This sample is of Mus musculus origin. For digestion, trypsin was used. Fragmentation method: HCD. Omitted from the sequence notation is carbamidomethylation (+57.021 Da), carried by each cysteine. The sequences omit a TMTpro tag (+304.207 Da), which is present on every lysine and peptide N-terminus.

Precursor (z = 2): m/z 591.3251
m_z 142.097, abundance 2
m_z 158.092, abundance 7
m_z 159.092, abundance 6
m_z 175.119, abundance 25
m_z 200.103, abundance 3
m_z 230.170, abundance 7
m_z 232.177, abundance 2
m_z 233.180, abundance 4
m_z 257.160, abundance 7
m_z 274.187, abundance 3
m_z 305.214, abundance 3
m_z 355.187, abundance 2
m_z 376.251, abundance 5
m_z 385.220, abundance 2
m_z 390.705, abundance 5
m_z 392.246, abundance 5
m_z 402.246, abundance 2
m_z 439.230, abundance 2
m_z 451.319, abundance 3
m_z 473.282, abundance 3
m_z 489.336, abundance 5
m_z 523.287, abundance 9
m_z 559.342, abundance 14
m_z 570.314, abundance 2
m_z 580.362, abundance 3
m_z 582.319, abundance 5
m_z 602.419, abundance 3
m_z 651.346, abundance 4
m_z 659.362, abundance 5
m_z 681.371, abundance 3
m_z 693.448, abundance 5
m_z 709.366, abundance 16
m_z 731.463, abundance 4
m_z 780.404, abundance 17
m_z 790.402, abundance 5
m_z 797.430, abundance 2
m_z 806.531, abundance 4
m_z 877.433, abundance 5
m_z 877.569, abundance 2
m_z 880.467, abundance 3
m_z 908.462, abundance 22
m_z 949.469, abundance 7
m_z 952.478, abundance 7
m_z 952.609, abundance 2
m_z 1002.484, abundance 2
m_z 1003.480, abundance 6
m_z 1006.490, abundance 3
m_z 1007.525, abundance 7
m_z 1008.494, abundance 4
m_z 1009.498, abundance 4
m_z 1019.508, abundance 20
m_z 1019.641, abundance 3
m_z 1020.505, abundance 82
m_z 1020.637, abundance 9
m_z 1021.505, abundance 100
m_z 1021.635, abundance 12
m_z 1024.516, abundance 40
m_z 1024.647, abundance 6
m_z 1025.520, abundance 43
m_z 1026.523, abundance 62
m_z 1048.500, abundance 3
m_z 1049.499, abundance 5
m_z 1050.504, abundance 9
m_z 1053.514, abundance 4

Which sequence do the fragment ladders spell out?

The precursor at m/z 591.3251 with charge 2+ has a neutral mass of 1180.636 Da.

y ions: C-terminus first, starting mass water plus a proton (19.018):
y1 175.119: +156.101 = R
y2 274.187: +99.068 = V
y3 402.246: +128.059 = Q
y4 473.282: +71.036 = A
y5 659.362: +186.080 = W
y6 790.402: +131.040 = M
End of the y ladder to MH+: 391.24 = S with the terminal +304.21

Starting from a proton (1.007), the b series reads from the N-terminus:
b1 392.246: +391.239 = S with the terminal +304.21
b2 523.287: +131.041 = M
b3 709.366: +186.079 = W
b4 780.404: +71.038 = A
b5 908.462: +128.058 = Q
b6 1007.525: +99.063 = V
MH+ minus water minus the last b ion: 156.11 = R

matched_peptide = SMWAQVR; calculated_mass = 1180.635 Da.

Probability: 99%
Fragment annotation:
- y1, 175.119
- y2, 274.187
- y3, 402.246
- y4, 473.282
- y5, 659.362
- y6, 790.402
- b1, 392.246
- b2, 523.287
- b3, 709.366
- b4, 780.404
- b5, 908.462
- b6, 1007.525
- y1-NH3, 158.092
- y2-NH3, 257.160
- y3-NH3, 385.220
- a3, 681.371
- a5, 880.467
- parent-H2O^2+, 582.319
- immonium W, 159.092
- cleaved tag, 305.214